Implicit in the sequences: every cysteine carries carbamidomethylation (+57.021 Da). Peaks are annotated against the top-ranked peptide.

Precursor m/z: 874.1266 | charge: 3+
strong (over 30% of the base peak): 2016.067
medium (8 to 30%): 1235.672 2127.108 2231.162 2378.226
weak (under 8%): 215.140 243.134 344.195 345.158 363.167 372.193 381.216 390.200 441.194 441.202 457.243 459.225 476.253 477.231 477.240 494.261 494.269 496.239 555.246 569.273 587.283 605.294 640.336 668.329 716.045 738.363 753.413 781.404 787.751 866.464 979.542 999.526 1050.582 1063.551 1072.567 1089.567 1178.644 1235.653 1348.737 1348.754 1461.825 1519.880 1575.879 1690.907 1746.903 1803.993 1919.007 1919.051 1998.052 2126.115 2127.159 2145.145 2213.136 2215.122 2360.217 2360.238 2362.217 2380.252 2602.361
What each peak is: [(381.216, "y3"), (496.239, "y4"), (738.363, "y6"), (866.464, "y7"), (979.542, "y8"), (1050.582, "y9"), (1178.644, "y11"), (1235.672, "y12"), (1348.754, "y13"), (1461.825, "y14"), (1575.879, "y16"), (1690.907, "y17"), (1803.993, "y18"), (1919.007, "y19"), (2016.067, "y20"), (1072.567, "y21^2"), (2231.162, "y22"), (2378.226, "y23"), (243.134, "b2"), (390.200, "b3"), (477.231, "b4"), (605.294, "b5"), (1998.052, "y20-H2O"), (999.526, "y20-H2O^2"), (2126.115, "y21-H2O"), (2127.108, "y21-NH3"), (1063.551, "y21-H2O^2"), (2213.136, "y22-H2O"), (2360.217, "y23-H2O"), (372.193, "b3-H2O"), (459.225, "b4-H2O"), (587.283, "b5-H2O"), (215.140, "a2"), (345.158, "internal FSQ-H2O"), (363.167, "internal FSQ"), (441.202, "internal PDID"), (476.253, "internal IFSQ")]
Call: EIFSQPDIDGGLIGGAALKLEDFSK, secure
PTMs: none
Elemental formula: C118H186N28O39
Theoretical neutral mass: 2619.3432 Da
Precursor error: +5.6 ppm
Matched intensity: 82%
Bonds covered: 18 of 24
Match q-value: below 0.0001
From protein: Triosephosphate isomerase (tpiA, A0A3M7L7U7)
Species: Chryseobacterium nematophagum
Order not shown by the fragments: E1-I2, G15-A16, L20-E21, F23-K25

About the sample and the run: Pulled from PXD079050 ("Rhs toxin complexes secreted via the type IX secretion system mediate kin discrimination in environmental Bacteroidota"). Taxonomy: Chryseobacterium nematophagum. The sample: material: culture supernatant (secreted proteins); time: overnight culture; extract: TCA precipitation. Digestion protease: trypsin. Acquisition instrument: timsTOF HT.